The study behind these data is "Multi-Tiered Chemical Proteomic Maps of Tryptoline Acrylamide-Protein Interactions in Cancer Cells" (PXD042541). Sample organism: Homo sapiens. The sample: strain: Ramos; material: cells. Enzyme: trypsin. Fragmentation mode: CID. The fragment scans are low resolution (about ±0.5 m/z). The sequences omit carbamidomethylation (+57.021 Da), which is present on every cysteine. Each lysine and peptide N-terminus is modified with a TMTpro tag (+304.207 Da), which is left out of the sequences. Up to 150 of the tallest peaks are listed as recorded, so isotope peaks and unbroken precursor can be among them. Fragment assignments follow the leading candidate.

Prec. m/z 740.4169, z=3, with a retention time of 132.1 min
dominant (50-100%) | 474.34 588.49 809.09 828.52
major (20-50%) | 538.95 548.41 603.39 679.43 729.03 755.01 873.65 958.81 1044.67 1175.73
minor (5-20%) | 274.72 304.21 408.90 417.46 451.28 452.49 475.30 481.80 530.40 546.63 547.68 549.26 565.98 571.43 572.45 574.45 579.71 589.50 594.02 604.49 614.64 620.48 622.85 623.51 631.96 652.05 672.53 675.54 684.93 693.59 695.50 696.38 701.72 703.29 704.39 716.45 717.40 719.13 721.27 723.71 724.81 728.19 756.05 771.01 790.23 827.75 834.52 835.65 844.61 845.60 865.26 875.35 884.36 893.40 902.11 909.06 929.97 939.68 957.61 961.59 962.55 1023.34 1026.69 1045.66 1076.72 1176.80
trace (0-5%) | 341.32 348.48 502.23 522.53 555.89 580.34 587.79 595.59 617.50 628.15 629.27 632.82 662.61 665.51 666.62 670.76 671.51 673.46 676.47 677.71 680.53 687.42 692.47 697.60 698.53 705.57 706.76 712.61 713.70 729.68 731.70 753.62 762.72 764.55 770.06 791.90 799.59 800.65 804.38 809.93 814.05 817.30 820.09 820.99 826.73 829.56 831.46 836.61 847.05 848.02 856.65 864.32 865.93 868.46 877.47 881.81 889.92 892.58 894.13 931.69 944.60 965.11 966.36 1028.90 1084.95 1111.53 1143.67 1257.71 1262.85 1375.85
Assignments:
304.21,y2 +ER
417.46,y3 +L
474.34,y4 +G
603.39,y5 +E
716.45,y6 +L
844.61,y7 +Q
957.61,y8 +L
1044.67,y9 +S
1143.67,y10 +V
1257.71,y11 +N
693.59,y12(2+) +Q
834.52,b5
962.55,b6 +Q
1076.72,b7 +N
538.95,b7(2+)
1175.73,b8 +V
588.49,b8(2+)
1262.85,b9 +S
631.96,b9(2+)
1375.85,b10 +L
809.09,b12(2+) +QL
873.65,b13(2+) +E
902.11,b14(2+) +G
958.81,b15(2+) +L
1023.34,b16(2+) +E
944.60,b6-18
679.43,b10-18(2+)
475.30,y4 13C
604.49,y5 13C
717.40,y6 13C
835.65,b5 13C
845.60,y7 13C
1045.66,y9 13C
1176.80,b8 13C
ID: SLDTLQNVSLQLEGLER (99%)
PTMs: only the fixed ones
Formula: C89[13C]7H164N24[15N]2O33
Cleavages seen: 12 of 16
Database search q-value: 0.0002
Observed mass: 2218.229 Da